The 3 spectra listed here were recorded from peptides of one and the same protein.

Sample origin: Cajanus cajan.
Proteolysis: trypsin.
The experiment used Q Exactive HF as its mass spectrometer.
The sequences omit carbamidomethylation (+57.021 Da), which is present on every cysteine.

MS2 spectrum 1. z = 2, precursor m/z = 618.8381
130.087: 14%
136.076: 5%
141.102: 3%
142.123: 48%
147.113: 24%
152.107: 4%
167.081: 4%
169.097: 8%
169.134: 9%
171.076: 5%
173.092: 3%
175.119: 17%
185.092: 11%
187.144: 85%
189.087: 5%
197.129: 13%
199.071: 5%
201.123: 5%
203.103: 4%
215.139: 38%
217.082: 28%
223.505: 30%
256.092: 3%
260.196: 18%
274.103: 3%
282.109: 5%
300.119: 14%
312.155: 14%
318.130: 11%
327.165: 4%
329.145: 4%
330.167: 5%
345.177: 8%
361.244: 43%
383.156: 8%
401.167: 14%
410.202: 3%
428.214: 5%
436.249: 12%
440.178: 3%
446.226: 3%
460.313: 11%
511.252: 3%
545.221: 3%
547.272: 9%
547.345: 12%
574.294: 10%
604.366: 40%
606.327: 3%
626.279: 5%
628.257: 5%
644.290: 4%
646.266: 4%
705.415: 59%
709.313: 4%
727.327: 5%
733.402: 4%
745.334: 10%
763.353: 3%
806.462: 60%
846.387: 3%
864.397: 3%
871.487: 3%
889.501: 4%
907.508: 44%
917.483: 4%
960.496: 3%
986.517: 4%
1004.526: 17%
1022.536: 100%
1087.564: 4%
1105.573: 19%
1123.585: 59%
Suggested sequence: ITDTTTGSVTLK (high)
Fragment ions: 147.11 y1, 260.20 y2, 361.24 y3, 460.31 y4, 547.35 y5, 604.37 y6, 705.42 y7, 806.46 y8, 907.51 y9, 1022.54 y10, 1123.59 y11, 215.14 b2, 330.17 b3, 130.09 y1-NH3, 889.50 y9-H2O, 1004.53 y10-H2O, 1105.57 y11-H2O, 197.13 b2-H2O, 312.16 b3-H2O, 187.14 a2, 185.09 internal TT-H2O, 189.09 internal TD-CO, 199.07 internal TD-H2O, 201.12 internal VT, 203.10 internal TT, 217.08 internal TD, 300.12 internal TDT-H2O, 318.13 internal TDT, 345.18 internal TGSV

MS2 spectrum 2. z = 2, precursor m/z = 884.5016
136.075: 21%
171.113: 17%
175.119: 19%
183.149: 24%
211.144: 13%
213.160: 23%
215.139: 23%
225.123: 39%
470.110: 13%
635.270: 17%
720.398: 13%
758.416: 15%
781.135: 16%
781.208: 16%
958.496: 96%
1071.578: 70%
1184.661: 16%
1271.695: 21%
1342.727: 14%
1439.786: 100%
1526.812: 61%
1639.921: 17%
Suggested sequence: KLSPASLLAELNEIGGR (high)
Fragment ions: 175.12 y1, 758.42 y7, 958.50 y9, 1071.58 y10, 1184.66 y11, 1271.70 y12, 1342.73 y13, 1439.79 y14, 720.40 y14(2+), 1526.81 y15, 171.11 internal IG

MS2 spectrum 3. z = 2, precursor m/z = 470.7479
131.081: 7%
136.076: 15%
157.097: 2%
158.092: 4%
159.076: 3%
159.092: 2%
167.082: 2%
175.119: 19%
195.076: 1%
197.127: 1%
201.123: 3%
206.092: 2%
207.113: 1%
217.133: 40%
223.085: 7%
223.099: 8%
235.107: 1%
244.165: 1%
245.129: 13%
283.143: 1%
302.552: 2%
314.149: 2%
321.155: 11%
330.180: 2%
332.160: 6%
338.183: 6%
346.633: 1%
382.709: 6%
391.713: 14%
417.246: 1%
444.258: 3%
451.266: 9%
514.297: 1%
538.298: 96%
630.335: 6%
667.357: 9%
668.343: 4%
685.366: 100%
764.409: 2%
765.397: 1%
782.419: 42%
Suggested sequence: ASPFSLYR (high)
Fragment ions: 175.12 y1, 338.18 y2, 451.27 y3, 538.30 y4, 685.37 y5, 782.42 y6, 391.71 y6(2+), 159.08 b2, 158.09 y1-NH3, 321.16 y2-NH3, 667.36 y5-H2O, 668.34 y5-NH3, 764.41 y6-H2O, 765.40 y6-NH3, 382.71 y6-H2O(2+), 131.08 a2, 201.12 internal SL, 207.11 internal FS-CO, 217.13 internal PF-CO, 235.11 internal FS, 245.13 internal PF, 314.15 internal SPF-H2O, 332.16 internal SPF, 136.08 imm(Y)

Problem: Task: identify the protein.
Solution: argininosuccinate synthase (KK1_011530, A0A151TE43).

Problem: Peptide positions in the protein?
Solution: KLSPASLLAELNEIGGR (273-289), ITDTTTGSVTLK (370-381), ASPFSLYR (393-400).

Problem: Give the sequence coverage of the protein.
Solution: Residue count: 37 covered of 438 total (8%).